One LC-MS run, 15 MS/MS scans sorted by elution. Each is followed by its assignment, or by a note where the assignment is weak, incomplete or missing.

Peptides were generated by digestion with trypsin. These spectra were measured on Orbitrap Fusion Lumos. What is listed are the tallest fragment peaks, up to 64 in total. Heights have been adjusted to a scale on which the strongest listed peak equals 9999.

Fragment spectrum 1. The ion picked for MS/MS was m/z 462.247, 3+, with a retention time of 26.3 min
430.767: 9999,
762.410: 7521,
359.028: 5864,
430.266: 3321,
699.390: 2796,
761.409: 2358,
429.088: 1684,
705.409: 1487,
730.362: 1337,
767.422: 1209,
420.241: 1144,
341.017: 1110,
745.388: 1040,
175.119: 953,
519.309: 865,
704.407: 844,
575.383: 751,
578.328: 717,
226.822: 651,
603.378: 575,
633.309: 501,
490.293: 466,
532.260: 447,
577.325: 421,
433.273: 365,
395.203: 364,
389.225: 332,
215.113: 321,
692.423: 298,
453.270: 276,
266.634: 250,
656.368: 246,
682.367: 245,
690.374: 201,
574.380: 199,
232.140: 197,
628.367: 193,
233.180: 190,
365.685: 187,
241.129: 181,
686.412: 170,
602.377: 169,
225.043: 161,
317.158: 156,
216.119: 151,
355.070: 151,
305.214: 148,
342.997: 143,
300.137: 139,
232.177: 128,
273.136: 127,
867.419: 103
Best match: (tmtpro)-QYGVTWNGR (confidence 0.75)
Annotated peaks: {"y1": 175.119, "y2": 232.140, "y4": 532.260, "y4²⁺": 266.634, "y5": 633.309, "y5²⁺": 317.158, "y7²⁺": 395.203, "b1": 433.273, "y2-NH3": 215.113, "b2-H2O": 578.328, "tag ion": 305.214}

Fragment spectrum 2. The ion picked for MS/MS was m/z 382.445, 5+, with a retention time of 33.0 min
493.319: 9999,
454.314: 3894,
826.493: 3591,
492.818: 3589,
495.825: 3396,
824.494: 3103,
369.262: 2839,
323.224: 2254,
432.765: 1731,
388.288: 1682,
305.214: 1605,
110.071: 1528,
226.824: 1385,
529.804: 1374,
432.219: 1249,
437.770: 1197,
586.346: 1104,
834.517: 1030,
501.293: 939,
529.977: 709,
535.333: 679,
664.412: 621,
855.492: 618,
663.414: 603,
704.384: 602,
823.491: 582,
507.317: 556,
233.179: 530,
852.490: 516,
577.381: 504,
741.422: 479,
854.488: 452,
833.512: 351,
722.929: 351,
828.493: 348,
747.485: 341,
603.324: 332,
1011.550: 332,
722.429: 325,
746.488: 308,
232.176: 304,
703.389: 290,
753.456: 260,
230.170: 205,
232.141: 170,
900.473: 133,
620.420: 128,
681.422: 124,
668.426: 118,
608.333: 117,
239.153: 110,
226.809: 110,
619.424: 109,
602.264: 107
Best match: (tmtpro)-K(tmtpro)LGHK(tmtpro)QER (confidence 0.85)
Annotated peaks: {"y3": 432.219, "y4²⁺": 432.765, "y5²⁺": 501.293, "y6²⁺": 529.804, "y7²⁺": 586.346, "b1²⁺": 369.262, "b3²⁺": 454.314, "imm. H": 110.071, "tag ion": 305.214}

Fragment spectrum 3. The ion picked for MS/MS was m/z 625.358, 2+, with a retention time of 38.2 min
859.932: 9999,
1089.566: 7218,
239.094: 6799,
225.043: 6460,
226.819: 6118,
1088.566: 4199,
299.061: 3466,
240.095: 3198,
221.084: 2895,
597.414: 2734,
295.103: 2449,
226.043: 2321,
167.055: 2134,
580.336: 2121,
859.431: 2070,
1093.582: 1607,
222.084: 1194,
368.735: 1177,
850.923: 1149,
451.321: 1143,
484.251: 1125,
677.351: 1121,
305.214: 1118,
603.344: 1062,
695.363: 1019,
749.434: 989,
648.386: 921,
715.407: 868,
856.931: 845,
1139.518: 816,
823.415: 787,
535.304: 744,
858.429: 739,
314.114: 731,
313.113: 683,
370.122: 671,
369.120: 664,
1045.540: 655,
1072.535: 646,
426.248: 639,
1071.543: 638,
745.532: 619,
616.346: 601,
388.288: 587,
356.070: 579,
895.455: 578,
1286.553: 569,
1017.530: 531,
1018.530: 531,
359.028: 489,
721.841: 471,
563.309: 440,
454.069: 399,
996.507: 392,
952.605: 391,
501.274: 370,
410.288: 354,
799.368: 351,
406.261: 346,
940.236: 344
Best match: (tmtpro)-TELTPTQR (confidence 0.50)
Annotated peaks: {"y4": 501.274, "y6": 715.407, "b1": 406.261, "b2": 535.304, "b3": 648.386, "b4": 749.434, "y4-NH3": 484.251, "parent-H2O²⁺": 616.346, "tag ion": 305.214}

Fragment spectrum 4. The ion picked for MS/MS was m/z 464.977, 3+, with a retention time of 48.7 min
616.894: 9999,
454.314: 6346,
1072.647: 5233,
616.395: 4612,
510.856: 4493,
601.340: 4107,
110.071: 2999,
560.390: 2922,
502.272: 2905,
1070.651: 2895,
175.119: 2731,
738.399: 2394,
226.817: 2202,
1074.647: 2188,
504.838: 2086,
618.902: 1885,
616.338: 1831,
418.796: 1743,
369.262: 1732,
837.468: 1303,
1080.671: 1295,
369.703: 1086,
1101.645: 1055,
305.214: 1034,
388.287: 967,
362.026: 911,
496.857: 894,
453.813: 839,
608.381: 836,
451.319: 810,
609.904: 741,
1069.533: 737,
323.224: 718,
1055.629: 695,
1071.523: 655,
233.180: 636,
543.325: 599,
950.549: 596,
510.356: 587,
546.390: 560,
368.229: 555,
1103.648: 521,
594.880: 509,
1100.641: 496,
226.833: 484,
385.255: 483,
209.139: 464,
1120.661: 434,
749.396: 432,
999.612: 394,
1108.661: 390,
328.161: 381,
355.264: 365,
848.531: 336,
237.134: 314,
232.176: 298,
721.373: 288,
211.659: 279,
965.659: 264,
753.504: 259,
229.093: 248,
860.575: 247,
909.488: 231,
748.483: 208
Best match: (tmtpro)-K(tmtpro)IGTPLR (confidence 0.55)
Annotated peaks: {"y1": 175.119, "y3": 385.255, "y5": 543.325, "b1²⁺": 369.262, "b3²⁺": 454.314, "b4²⁺": 504.838, "b6²⁺": 609.904, "y3-NH3": 368.229, "tag ion": 305.214}

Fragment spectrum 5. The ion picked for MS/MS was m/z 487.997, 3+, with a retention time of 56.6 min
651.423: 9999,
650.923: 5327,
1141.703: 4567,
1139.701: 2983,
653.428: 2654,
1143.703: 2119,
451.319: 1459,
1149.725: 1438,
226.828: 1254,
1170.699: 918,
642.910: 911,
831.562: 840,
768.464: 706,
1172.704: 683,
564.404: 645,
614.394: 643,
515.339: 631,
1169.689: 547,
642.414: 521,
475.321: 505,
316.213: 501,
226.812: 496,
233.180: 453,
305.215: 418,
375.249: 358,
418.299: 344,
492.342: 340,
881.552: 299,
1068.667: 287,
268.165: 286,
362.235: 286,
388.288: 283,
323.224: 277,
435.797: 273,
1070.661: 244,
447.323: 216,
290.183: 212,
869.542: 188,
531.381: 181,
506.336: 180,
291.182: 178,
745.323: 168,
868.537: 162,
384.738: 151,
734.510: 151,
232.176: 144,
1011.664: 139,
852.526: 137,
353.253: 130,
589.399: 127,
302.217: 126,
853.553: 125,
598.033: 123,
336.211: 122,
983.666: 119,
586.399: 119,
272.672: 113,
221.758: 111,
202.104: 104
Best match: (tmtpro)-GLRPGLLK(tmtpro) (confidence 0.85)
Annotated peaks: {"y1": 451.319, "y2": 564.404, "y4": 734.510, "y5": 831.562, "b1": 362.235, "b2": 475.321, "b3²⁺": 316.213, "b7": 1011.664, "b7²⁺": 506.336, "b3-NH3": 614.394, "b5-NH3": 768.464, "b5-NH3²⁺": 384.738, "b6-NH3": 881.552, "a2": 447.323, "a7": 983.666, "tag ion": 305.215}

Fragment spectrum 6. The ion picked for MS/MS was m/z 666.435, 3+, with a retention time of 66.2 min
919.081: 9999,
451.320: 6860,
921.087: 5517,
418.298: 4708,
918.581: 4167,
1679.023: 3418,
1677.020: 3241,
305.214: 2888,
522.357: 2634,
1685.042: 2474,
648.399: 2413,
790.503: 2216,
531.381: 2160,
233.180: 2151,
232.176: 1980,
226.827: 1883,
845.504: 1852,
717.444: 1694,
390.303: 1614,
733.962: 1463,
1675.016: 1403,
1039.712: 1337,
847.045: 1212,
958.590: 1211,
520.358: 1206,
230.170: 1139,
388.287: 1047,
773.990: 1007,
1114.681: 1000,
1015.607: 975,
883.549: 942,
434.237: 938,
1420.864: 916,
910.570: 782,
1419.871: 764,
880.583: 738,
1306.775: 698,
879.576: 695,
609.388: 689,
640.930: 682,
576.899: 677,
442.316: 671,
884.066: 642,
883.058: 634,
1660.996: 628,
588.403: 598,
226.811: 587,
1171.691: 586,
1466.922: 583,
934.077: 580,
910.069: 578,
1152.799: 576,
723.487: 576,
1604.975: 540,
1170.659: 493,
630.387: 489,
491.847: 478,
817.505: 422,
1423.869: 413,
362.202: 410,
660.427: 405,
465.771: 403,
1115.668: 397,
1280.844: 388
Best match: (tmtpro)-IIEVINAGK(tmtpro)K(tmtpro) (confidence 0.45); or (tmtpro)-ILLNEK(tmtpro)LNK(tmtpro) (confidence 0.05)
More than one sequence is compatible with the scan.
Annotated peaks (top candidate): {"y1": 451.320, "y2²⁺": 442.316, "y8": 1466.922, "y8²⁺": 733.962, "y9²⁺": 790.503, "b1": 418.298, "b2": 531.381, "b3": 660.427, "b8": 1114.681, "b9²⁺": 773.990, "a1": 390.303, "tag ion": 305.214}

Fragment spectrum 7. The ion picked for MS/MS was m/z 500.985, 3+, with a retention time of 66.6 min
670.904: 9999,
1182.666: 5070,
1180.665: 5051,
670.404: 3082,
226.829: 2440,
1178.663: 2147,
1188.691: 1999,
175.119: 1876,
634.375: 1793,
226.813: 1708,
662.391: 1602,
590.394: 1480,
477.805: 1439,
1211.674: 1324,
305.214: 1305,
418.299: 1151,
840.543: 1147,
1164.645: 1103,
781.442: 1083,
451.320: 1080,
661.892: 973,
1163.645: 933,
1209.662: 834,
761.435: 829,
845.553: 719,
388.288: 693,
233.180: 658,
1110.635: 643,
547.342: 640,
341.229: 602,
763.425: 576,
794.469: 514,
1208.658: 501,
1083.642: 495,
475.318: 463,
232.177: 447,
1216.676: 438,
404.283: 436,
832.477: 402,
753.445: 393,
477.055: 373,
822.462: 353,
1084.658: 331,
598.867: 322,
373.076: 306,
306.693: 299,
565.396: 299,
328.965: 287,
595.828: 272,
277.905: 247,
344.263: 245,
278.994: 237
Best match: (tmtpro)-LESFIK(tmtpro)R (confidence 0.75)
Annotated peaks: {"y1": 175.119, "y5²⁺": 477.805, "y6": 1083.642, "b1": 418.299, "b2": 547.342, "b3": 634.375, "b4": 781.442, "y2-NH3": 590.394, "b4-H2O": 763.425, "a4": 753.445, "tag ion": 305.214}

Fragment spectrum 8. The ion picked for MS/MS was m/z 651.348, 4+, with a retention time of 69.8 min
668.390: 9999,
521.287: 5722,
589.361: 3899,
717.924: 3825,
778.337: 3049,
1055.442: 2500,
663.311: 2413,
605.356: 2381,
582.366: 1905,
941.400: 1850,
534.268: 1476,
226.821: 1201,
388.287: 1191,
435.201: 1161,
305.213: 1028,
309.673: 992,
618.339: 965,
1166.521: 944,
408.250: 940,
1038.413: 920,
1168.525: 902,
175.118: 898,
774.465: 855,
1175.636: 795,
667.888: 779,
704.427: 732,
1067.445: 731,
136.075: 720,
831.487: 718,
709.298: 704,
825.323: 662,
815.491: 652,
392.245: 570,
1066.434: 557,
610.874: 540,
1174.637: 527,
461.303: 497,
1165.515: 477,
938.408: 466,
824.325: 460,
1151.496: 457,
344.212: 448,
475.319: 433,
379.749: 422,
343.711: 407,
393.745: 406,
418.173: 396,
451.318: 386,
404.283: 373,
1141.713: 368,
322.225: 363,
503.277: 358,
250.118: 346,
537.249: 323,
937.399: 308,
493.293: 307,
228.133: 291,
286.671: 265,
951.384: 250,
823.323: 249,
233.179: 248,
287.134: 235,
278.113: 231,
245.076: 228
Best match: (tmtpro)-SEPIK(tmtpro)GDVLNYDEVMER (confidence 0.99)
Annotated peaks: {"y1": 175.118, "y3": 435.201, "y4": 534.268, "y5": 663.311, "y6": 778.337, "y7": 941.400, "y8": 1055.442, "y9": 1168.525, "b1": 392.245, "b2": 521.287, "b3": 618.339, "b5²⁺": 582.366, "b6²⁺": 610.874, "b7²⁺": 668.390, "b8²⁺": 717.924, "b9²⁺": 774.465, "b10²⁺": 831.487, "y2-NH3": 287.134, "y3-NH3": 418.173, "y8-NH3": 1038.413, "y9-NH3": 1151.496, "b2-H2O": 503.277, "a2": 493.293, "int(LN)": 228.133, "int(DE)": 245.076, "int(NY-CO)": 250.118, "int(NY)": 278.113, "int(K(tmtpro)GD)": 605.356, "int(K(tmtpro)GDV)": 704.427, "int(PIK(tmtpro)GD)": 815.491, "imm. Y": 136.075, "tag ion": 305.213}

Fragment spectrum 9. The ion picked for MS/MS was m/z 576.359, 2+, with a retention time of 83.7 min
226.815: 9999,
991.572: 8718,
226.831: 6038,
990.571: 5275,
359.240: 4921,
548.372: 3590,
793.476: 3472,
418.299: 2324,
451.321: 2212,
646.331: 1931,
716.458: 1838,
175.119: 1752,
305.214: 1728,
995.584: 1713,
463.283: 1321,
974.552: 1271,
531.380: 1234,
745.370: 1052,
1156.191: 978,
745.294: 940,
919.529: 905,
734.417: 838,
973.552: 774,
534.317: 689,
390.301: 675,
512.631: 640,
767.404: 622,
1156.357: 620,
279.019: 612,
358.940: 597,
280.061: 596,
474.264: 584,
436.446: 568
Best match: (tmtpro)-IIFDLAR (confidence 0.65)
Annotated peaks: {"y1": 175.119, "y3": 359.240, "y4": 474.264, "y6": 734.417, "b1": 418.299, "b2": 531.380, "b4": 793.476, "a1": 390.301, "tag ion": 305.214}

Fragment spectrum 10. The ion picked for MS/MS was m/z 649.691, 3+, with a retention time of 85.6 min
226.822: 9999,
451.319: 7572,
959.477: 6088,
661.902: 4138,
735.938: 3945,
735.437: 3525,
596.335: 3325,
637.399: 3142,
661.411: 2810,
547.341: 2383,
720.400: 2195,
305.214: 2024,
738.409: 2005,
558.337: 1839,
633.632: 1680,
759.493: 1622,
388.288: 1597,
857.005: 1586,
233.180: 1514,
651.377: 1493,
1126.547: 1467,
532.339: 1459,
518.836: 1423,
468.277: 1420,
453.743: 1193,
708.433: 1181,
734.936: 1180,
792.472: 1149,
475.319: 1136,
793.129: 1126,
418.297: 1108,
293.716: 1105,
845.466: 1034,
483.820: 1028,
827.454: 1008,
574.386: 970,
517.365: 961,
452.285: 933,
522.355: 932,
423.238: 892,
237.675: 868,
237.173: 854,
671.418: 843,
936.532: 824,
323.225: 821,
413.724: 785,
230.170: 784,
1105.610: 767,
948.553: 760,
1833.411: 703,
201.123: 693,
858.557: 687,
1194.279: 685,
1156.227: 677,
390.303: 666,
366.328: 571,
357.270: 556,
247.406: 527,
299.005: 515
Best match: (tmtpro)-FQASWSDLAWK(tmtpro) (confidence 0.98)
Annotated peaks: {"y1": 451.319, "y2": 637.399, "y3": 708.433, "b1": 452.285, "b3": 651.377, "b4": 738.409, "b7": 1126.547, "b4-H2O": 720.400, "tag ion": 305.214}

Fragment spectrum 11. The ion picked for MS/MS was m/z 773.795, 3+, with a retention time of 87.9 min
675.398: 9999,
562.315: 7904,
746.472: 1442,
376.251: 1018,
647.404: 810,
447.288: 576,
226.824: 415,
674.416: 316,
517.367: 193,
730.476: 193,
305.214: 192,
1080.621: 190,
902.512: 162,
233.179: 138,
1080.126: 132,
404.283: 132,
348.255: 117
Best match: (tmtpro)-VLPGQVMVELIK(tmtpro)NDR (confidence 0.50)
Annotated peaks: {"b1": 404.283, "b2": 517.367, "tag ion": 305.214}

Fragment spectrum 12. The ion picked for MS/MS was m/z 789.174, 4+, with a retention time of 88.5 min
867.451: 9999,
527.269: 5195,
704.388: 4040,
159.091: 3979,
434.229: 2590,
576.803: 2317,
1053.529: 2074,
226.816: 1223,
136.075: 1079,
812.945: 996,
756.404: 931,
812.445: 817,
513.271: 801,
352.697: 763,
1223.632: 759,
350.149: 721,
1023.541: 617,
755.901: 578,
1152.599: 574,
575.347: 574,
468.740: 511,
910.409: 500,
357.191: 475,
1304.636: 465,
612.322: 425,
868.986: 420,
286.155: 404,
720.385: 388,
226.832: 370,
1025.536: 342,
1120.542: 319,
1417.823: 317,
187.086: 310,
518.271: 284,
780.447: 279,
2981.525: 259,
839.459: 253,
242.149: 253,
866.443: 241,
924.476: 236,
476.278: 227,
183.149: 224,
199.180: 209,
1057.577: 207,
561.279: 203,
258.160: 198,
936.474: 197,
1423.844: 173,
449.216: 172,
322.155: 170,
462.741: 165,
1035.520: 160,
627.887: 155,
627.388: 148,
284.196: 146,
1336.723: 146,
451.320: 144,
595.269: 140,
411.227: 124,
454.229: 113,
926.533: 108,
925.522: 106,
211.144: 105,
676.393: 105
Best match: (tmtpro)-VQQM(ox)IHPGVEALLLPSPISVEMSAMR (confidence 0.90)
Annotated peaks: {"y5": 595.269, "y8": 910.409, "y10": 1120.542, "y12": 1304.636, "b6": 1057.577, "b10²⁺": 720.385, "b11²⁺": 755.901, "b12²⁺": 812.445, "b13²⁺": 868.986, "b14²⁺": 925.522, "b22-H2O²⁺": 1336.723, "b11²⁺+i": 756.404, "b12²⁺+i": 812.945}

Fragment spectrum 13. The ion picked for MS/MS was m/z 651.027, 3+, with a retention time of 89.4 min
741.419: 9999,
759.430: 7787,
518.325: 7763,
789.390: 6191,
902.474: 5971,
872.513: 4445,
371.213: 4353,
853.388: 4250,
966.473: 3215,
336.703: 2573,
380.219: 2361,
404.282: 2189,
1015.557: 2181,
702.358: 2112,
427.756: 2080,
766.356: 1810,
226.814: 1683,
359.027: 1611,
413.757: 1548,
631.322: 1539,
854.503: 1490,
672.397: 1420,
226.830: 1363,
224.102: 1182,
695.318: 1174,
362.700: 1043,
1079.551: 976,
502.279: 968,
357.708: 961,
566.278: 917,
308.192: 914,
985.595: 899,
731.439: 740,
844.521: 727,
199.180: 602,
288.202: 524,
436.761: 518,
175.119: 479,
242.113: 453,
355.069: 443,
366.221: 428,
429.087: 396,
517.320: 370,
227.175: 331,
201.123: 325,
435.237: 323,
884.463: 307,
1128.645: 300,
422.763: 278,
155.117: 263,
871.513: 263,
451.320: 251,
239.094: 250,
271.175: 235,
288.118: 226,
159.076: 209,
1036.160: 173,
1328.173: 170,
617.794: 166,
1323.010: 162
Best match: (tmtpro)-VNPGSIILSAEMM(ox)LR (confidence 0.95); or (tmtpro)-VNPGSIILSAEM(ox)MLR (confidence 0.05)
The site of the modification is ambiguous.
Annotated peaks (top candidate): {"y1": 175.119, "y2": 288.202, "y3": 435.237, "y4": 566.278, "y5": 695.318, "y6": 766.356, "y7": 853.388, "y8": 966.473, "y9": 1079.551, "b1": 404.282, "b2": 518.325, "b4": 672.397, "b5": 759.430, "b6": 872.513, "b7": 985.595, "y2-NH3": 271.175, "y4-CH4SO": 502.279, "y5-CH4SO": 631.322, "y6-CH4SO": 702.358, "y7-CH4SO": 789.390, "y8-CH4SO": 902.474, "y9-CH4SO": 1015.557, "y10-CH4SO": 1128.645, "b5-H2O": 741.419, "b6-H2O": 854.503, "a5": 731.439, "a6": 844.521, "int(SA)": 159.076, "int(II-CO)": 199.180, "int(SI)": 201.123, "int(PGS-H2O)": 224.102, "int(II)": 227.175, "int(PGS)": 242.113, "int(SAE)": 288.118}

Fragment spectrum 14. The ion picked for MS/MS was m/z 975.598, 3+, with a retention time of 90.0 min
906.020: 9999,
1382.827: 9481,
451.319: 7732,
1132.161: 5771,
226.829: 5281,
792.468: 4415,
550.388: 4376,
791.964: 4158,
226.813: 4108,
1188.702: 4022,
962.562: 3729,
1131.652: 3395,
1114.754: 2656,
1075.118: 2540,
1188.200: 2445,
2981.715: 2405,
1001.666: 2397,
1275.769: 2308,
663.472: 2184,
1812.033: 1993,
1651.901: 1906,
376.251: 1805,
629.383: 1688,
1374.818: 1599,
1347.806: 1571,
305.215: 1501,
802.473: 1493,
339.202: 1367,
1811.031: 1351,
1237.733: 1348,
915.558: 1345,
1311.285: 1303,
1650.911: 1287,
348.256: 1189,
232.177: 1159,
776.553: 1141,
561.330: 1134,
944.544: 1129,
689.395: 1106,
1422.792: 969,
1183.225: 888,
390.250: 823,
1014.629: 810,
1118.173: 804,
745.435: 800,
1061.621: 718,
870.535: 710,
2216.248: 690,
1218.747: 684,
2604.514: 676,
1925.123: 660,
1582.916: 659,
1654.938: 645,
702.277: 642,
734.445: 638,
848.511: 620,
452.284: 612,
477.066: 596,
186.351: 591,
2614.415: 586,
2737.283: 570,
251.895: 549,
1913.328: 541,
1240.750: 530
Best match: (tmtpro)-AGGAGALLVSRPLDIDLPQLIVK(tmtpro) (confidence 0.99)
Annotated peaks: {"y1": 451.319, "y2": 550.388, "y3": 663.472, "y4": 776.553, "y6": 1001.666, "y7": 1114.754, "b1": 376.251, "b4": 561.330, "b6": 689.395, "b7": 802.473, "b8": 915.558, "b9": 1014.629, "b11²⁺": 629.383, "b13²⁺": 734.445, "b14": 1582.916, "b14²⁺": 791.964, "b15²⁺": 848.511, "b16": 1811.031, "b16²⁺": 906.020, "b17²⁺": 962.562, "b19²⁺": 1075.118, "b20²⁺": 1131.652, "b21²⁺": 1188.200, "b22²⁺": 1237.733, "a1": 348.256, "int(LPQ)": 339.202, "int(LPQL)": 452.284, "tag ion": 305.215, "b14²⁺+i": 792.468, "b20²⁺+i": 1132.161, "b21²⁺+i": 1188.702, "b16+i": 1812.033}

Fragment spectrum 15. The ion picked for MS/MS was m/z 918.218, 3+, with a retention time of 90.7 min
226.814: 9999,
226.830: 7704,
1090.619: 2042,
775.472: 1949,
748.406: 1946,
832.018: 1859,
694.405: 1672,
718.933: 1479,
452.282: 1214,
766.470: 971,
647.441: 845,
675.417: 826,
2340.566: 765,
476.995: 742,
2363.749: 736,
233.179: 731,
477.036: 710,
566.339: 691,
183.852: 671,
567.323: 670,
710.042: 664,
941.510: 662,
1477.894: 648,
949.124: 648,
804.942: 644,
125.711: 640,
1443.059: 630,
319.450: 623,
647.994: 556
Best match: (tmtpro)-DLK(tmtpro)LDGVSLLPWLQDK(tmtpro) (confidence 0.90)
Annotated peaks: {"y3": 694.405, "y6": 1090.619, "b7²⁺": 675.417, "b8²⁺": 718.933, "b9²⁺": 775.472, "b10²⁺": 832.018, "b9-H2O²⁺": 766.470}